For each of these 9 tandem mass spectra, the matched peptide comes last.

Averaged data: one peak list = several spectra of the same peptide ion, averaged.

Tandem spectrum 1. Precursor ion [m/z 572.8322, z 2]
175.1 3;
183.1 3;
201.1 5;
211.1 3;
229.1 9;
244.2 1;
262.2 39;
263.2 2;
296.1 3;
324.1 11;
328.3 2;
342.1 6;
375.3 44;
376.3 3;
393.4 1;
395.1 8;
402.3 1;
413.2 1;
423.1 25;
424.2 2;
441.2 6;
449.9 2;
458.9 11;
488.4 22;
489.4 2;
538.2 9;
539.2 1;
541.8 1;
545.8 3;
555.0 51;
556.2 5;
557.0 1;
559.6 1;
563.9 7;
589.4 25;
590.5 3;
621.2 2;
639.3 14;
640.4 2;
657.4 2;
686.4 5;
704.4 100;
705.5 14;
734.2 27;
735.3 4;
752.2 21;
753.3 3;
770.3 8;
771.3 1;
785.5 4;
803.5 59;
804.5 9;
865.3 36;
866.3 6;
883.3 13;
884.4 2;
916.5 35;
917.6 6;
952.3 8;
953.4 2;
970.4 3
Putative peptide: EVIVDTLLSR (99%)
Taxon: Gallus gallus
Fragment annotation: y1 175.1, a2 201.1, b2-18 211.1, b2 229.1, y2 262.2, b3-18 324.1, b3 342.1, y3 375.3, y3 13C 376.3, b4 441.2, y8^2 458.9, y4 488.4, y4 13C 489.4, p-18^2 563.9, y5 589.4, y5 13C 590.5, b6-18 639.3, b6-18 13C 640.4, b6 657.4, y6-18 686.4, y6 704.4, y6 13C 705.5, b7 770.3, b7 13C 771.3, y7-18 785.5, y7 803.5, y7 13C 804.5, y8 916.5, y8 13C 917.6

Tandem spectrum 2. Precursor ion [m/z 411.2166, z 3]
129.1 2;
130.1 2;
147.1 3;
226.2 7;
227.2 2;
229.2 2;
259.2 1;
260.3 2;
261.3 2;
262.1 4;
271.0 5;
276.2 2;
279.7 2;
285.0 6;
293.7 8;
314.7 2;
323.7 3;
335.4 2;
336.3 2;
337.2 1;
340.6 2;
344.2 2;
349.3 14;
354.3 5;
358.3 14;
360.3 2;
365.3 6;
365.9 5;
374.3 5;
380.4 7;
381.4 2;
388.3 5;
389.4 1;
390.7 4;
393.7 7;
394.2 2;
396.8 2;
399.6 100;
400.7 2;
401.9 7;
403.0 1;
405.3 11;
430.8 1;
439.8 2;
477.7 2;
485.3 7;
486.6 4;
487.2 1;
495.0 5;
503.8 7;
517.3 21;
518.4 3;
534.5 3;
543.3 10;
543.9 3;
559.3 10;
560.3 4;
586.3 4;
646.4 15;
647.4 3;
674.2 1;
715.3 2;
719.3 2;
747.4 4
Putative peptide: KPQMTEEQIK (99%)
Taxon: Gallus gallus
Fragment annotation: y1 147.1, b2 226.2, b5^2 293.7, y5^2 323.7, b6-18^2 349.3, b3 354.3, b6^2 358.3, y6^2 374.3, y3 388.3, y3 13C 389.4, p-18^3 405.3, y7^2 439.8, b4 485.3, y8^2 503.8, y4 517.3, y4 13C 518.4, b9^2 or y9-18^2 543.3, b5 586.3, y5 646.4, y5 13C 647.4, y6 747.4

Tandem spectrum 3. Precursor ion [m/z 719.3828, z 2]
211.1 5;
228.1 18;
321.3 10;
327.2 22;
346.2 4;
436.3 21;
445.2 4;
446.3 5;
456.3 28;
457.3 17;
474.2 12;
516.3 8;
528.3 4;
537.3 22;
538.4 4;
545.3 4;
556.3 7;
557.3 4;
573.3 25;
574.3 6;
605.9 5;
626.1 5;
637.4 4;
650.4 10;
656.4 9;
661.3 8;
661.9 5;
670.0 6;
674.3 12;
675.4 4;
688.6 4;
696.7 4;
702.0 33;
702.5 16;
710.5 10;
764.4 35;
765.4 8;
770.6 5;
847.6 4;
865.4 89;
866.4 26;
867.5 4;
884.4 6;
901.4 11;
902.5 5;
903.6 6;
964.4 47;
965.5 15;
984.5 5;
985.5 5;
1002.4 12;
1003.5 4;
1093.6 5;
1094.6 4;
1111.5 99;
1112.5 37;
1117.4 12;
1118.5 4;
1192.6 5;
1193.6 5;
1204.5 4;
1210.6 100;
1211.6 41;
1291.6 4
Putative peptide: VQVFVTNLTDSSK (99%)
Taxon: Gallus gallus
Fragment annotation: b2-17 211.1, b2 228.1, y3 321.3, b3 327.2, y4 436.3, a4 446.3, b4-18 456.3, b4 474.2, y5 537.3, y5 13C 538.4, a5 545.3, b5 573.3, b5 13C 574.3, y11^2 605.9, y6 650.4, b6-18 656.4, y12^2 670.0, b6 674.3, b6 13C 675.4, p-18^2 710.5, y7 764.4, y7 13C 765.4, y8 865.4, y8 13C 866.4, b8-17 884.4, b8 901.4, b8 13C 902.5, y9 964.4, y9 13C 965.5, b9-18 984.5, b9-17 985.5, b9 1002.4, b9 13C 1003.5, y10-18 1093.6, y10 1111.5, y10 13C 1112.5, b10 1117.4, b10 13C 1118.5, y11-18 1192.6, y11-17 1193.6, b11 1204.5, y11 1210.6, y11 13C 1211.6, b12 1291.6

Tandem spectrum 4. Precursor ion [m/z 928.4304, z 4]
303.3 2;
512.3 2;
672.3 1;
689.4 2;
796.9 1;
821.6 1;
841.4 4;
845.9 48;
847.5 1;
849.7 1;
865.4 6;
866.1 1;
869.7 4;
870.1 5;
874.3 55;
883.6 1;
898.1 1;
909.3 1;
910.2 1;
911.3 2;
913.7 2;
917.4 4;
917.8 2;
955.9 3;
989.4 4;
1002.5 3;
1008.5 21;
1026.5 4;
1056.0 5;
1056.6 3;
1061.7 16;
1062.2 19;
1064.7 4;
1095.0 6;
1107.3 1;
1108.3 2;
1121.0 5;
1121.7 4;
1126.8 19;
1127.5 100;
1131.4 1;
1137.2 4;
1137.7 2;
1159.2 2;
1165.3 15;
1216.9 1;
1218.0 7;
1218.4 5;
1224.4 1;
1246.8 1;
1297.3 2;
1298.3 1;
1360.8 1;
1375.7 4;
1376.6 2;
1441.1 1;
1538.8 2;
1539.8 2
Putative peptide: AFNPVC[Carbamidomethyl]GTDGVTYDNEC[Carbamidomethyl]LLC[Carbamidomethyl]AHKVEQGASVDKR (90%)
Taxon: Gallus gallus
Fragment annotation: y2 303.3, y22^3 865.4, y24^3 917.4, y27^3 1008.5, y28^3 1061.7, y30^3 1126.8, y20^2 1165.3, y22^2 1297.3

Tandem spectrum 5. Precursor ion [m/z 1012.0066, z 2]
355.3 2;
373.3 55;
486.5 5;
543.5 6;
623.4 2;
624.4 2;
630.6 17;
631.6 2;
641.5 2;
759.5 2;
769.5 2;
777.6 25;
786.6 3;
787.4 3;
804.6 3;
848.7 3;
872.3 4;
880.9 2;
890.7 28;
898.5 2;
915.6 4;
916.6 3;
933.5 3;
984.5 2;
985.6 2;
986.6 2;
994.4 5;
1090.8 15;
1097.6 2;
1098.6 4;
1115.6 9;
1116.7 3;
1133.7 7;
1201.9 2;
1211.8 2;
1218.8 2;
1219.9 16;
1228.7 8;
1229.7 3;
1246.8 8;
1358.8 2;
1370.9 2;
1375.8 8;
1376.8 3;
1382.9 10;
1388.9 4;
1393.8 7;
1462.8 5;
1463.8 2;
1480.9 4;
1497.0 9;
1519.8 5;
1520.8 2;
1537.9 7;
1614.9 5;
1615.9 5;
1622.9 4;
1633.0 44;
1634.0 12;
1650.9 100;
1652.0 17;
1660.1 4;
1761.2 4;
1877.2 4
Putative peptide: VYTYNYESILFSGIPEK (99%)
Taxon: Gallus gallus
Fragment annotation: y3 373.3, y4 486.5, y5 543.5, b5-18 623.4, b5-17 624.4, y6 630.6, y6 13C 631.6, b5 641.5, y7 777.6, b6-18 786.6, b6-17 787.4, b6 804.6, y15-18^2 872.3, y8 890.7, b7-18 915.6, b7 933.5, y10 1090.8, b9-18 1115.6, b9 1133.7, y11-18 1201.9, y11 1219.9, b10-18 1228.7, b10 1246.8, b11-18 1375.8, y12 1382.9, b11 1393.8, b12-18 1462.8, b12 1480.9, y13 1497.0, b13-18 1519.8, b13 1537.9, a14 1622.9, b14-18 1633.0, b14 1650.9, b14 13C 1652.0, y14 1660.1, b16 1877.2

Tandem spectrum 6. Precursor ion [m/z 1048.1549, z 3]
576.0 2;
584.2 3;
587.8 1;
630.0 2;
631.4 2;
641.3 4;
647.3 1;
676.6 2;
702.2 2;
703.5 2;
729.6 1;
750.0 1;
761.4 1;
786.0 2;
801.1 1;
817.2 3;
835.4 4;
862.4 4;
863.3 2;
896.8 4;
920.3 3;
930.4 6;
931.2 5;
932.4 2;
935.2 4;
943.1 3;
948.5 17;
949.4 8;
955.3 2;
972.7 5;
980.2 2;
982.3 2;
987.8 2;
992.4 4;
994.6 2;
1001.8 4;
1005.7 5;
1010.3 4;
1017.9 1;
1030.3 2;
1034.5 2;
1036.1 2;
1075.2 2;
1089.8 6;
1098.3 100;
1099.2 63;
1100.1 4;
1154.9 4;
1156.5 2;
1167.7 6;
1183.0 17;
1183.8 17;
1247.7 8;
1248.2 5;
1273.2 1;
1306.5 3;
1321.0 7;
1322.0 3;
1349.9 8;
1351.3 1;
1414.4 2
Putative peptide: DISEGFEGIPNDIDAAFALPAHSYHGNER (99%)
Fragment annotation: b8 835.4, y7 862.4, y7 13C 863.3, b9-18 930.4, y17^2 935.2, b9 948.5, b9 13C 949.4, y20^2 1098.3, y21^2 1154.9, y10 1167.7, y22^2 1183.0, y23^2 1247.7, y25^2 1349.9

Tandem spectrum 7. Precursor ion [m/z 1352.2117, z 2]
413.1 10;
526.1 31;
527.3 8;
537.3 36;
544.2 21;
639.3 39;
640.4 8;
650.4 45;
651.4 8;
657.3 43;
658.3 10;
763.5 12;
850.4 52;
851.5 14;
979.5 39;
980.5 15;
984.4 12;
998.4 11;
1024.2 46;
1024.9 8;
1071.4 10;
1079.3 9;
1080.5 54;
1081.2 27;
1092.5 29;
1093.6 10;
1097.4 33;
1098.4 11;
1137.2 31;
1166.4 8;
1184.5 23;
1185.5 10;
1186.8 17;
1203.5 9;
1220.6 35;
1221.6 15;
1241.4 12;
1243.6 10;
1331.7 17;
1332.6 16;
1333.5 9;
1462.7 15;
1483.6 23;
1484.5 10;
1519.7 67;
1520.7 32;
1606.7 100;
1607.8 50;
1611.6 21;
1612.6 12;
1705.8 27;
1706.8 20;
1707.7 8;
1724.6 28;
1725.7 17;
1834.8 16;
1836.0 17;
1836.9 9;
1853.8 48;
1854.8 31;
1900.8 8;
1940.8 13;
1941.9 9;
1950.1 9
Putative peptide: SMLVLLPDEVSGLEQLESIINFEK (99%)
Taxon: Gallus gallus
Fragment annotation: b4-18 413.1, y4 537.3, b5 544.2, b6-18 639.3, b6-18 13C 640.4, y5 650.4, y5 13C 651.4, b6 657.3, b6 13C 658.3, y6 763.5, y7 850.4, y7 13C 851.5, y8 979.5, b9 998.4, y18^2 1024.2, y19^2 1080.5, y9 1092.5, y9 13C 1093.6, b10 1097.4, b10 13C 1098.4, y20^2 1137.2, b11-18 1166.4, b11 1184.5, b11 13C 1185.5, y21^2 1186.8, y10-17 1203.5, y10 1220.6, y10 13C 1221.6, b12 1241.4, y22^2 1243.6, y12 1462.7, b14 1483.6, b14 13C 1484.5, y13 1519.7, y13 13C 1520.7, y14 1606.7, y14 13C 1607.8, b15 1611.6, b15 13C 1612.6, y15 1705.8, y16 1834.8, y16 13C 1836.0, b17 1853.8, b17 13C 1854.8, b18 1940.8, b18 13C 1941.9

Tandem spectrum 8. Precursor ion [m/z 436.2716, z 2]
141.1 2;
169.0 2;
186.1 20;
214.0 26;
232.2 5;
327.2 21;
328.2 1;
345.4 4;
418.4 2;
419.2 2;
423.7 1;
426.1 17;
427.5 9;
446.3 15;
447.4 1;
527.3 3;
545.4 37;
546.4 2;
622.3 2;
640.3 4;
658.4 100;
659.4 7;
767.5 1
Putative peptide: NVLVTLGR (99%)
Taxon: Gallus gallus
Fragment annotation: a2 186.1, b2 214.0, y2 232.2, b3 327.2, y3 345.4, b4 426.1, p-18^2 427.5, y4 446.3, y4 13C 447.4, y5 545.4, y5 13C 546.4, y6 658.4, y6 13C 659.4

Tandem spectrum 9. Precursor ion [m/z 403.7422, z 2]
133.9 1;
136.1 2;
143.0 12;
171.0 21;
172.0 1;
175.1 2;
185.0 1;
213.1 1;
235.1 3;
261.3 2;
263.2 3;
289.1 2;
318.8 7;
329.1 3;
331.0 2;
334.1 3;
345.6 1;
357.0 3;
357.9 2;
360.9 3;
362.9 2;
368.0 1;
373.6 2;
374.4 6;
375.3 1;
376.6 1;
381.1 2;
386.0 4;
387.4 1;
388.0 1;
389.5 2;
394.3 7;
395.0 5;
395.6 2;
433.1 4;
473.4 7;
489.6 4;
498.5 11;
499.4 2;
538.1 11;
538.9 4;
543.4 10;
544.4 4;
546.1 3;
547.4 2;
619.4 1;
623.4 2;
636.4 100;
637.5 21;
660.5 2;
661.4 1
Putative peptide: AVYVLNK (99%)
Fragment annotation: a2 143.0, b2 171.0, y2 261.3, y5^2 318.8, b3 334.1, y3 374.4, y3 13C 375.3, b4 433.1, y4 473.4, y5 636.4, y5 13C 637.5

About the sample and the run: The sample under study is from Gallus gallus. The peptide ions were fragmented by CID. Fragments were measured at unit resolution, so match them within 0.5 m/z.